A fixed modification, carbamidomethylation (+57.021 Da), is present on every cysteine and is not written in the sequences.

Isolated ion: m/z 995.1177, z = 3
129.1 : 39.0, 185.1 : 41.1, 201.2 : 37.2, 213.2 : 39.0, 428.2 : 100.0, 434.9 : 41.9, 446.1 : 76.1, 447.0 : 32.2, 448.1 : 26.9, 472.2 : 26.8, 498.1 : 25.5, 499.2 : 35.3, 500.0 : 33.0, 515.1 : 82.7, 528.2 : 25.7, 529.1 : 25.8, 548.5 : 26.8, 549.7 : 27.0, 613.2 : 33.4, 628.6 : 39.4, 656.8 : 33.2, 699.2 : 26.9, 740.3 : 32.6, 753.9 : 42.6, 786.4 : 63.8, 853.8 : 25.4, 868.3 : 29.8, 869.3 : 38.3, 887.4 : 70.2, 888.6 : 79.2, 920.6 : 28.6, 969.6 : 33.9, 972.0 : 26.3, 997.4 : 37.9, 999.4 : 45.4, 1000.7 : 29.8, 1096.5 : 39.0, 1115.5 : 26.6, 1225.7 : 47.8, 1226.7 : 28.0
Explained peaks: 129.1 (a1), 434.9 (b8++), 446.1 (y4), 499.2 (b9++), 528.2 (b5), 549.7 (y10++), 613.2 (y5), 699.2 (b13++), 786.4 (y8-H3PO4), 868.3 (b8), 887.4 (y9-H3PO4), 997.4 (b9), 1096.5 (b10), 1115.5 (y11-H3PO4), 1225.7 (b11), 1226.7 (b11 iso1)
Likeliest peptide: RADQGPQDEVEATQMNDLTSAIS(+79.97)PSSR (0.75); else RADQGPQDEVEATQMNDLTSAISPS(+79.97)SR (0.10); else RADQGPQDEVEATQMNDLTSAISPSS(+79.97)R (0.10)
These differ only in where the modification sits.
From protein: General amino acid permease AGP1 (AGP1, P25376)
Organism: Saccharomyces cerevisiae
Observed mass: 2982.331 Da

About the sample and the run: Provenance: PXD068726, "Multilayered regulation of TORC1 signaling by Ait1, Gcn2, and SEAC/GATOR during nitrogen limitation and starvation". The sample analysed here came from Saccharomyces cerevisiae. Enzymatic digestion was performed using trypsin. Instrument for these spectra: Orbitrap Fusion Lumos. Expect fragment mass errors of up to 0.5 m/z.